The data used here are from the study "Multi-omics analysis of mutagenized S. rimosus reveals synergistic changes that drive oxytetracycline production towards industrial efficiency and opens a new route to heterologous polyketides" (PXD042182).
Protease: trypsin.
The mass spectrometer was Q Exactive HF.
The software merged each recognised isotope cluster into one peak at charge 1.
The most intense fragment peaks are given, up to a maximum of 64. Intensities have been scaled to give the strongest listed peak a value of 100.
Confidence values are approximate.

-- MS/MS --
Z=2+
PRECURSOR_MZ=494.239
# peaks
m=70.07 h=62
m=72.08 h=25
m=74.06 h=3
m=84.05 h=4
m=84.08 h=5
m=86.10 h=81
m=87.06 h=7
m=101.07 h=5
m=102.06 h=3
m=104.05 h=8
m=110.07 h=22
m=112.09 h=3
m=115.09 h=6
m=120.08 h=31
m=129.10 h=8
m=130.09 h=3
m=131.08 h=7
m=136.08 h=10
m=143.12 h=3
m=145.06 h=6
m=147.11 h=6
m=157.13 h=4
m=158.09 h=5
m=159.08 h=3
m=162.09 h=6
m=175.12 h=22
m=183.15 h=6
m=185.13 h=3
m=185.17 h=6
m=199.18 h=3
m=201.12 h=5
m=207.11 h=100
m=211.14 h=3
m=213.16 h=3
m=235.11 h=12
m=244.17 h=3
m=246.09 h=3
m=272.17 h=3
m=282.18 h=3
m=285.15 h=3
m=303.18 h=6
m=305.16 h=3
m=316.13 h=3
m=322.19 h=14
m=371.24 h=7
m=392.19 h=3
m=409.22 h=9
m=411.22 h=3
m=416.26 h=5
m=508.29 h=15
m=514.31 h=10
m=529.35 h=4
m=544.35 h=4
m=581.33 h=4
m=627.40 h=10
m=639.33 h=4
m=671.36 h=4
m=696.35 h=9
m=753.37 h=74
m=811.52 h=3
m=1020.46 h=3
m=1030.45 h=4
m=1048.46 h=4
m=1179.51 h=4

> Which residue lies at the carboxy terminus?
It is arginine (R).

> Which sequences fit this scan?
SFGGMVSFR
Conf.: 0.99

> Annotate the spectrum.
imm V (72.08) | imm M (104.05) | imm R-NH3 (112.09) | imm F (120.08) | y1-NH3+ (158.09) | y1+ (175.12) | a2+ (207.11) | b2+ (235.11) | internal GGM (246.09) | y2-NH3+ (305.16) | y2+ (322.19) | y3-NH3+ (392.19) | y3+ (409.22) | y4+ (508.29) | y5+ (639.33) | y6+ (696.35) | y7+ (753.37)

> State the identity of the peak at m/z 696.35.
m/z 696.35 is labelled y6+, which refers to the last 6 residues (GMVSFR), charge 1+.

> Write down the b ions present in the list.
b2.

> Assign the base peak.
The peak at m/z 207.11 is assigned to a2+, which represents the first 2 residues (SF), charge 1+, minus CO.